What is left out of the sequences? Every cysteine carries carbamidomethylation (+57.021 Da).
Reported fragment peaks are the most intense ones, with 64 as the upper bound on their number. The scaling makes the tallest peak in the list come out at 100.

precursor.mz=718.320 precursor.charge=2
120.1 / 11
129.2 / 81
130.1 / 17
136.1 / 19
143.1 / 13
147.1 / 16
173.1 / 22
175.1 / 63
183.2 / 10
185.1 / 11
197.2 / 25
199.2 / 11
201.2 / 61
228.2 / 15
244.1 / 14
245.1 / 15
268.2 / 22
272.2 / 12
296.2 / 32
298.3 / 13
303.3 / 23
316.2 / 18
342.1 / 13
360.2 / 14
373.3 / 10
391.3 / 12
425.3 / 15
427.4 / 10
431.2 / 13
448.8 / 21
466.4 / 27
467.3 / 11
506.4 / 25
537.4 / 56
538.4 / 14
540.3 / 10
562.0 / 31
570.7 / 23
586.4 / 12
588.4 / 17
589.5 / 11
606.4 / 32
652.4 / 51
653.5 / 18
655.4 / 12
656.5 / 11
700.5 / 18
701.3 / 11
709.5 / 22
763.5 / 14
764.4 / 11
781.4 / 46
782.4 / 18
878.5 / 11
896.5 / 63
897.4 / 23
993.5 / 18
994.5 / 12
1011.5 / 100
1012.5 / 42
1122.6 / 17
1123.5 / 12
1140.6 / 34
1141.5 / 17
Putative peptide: (-17.03)-QLAEDDEDAYKR
How sure: high, 99%
Protein: Large ribosomal subunit protein uL18 (A0A913WQR0)
Location: 210-221
Species: Exaiptasia diaphana
Precursor neutral mass: 1434.625 Da
Order not shown by the fragments: Q1-L2
Fragment matches: 175.1 y1, 303.3 y2, 466.4 y3, 537.4 y4, 652.4 y5, 781.4 y6, 391.3 y6^2, 896.5 y7, 448.8 y7^2, 1011.5 y8, 506.4 y8^2, 1140.6 y9, 606.4 y10^2, 296.2 b3, 425.3 b4, 540.3 b5, 655.4 b6, 763.5 y6-H2O, 878.5 y7-H2O, 993.5 y8-H2O, 1122.6 y9-H2O, 562.0 y9-H2O^2, 197.2 a2, 268.2 a3, 709.5 precursor-H2O^2, 136.1 immonium Y, 467.3 y3 13C, 538.4 y4 13C, 653.5 y5 13C, 782.4 y6 13C, 897.4 y7 13C, 994.5 y8-H2O 13C, 1012.5 y8 13C, 1141.5 y9 13C

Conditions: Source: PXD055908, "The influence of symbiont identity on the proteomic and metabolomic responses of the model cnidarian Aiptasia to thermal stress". The sample originates from Exaiptasia diaphana. Sample details: material: host tissue fraction (symbionts removed). Protein digestion was performed with trypsin. Fragmentation was carried out by HCD, with Orbitrap Fusion Lumos as the instrument. Fragment tolerance: 0.5 m/z.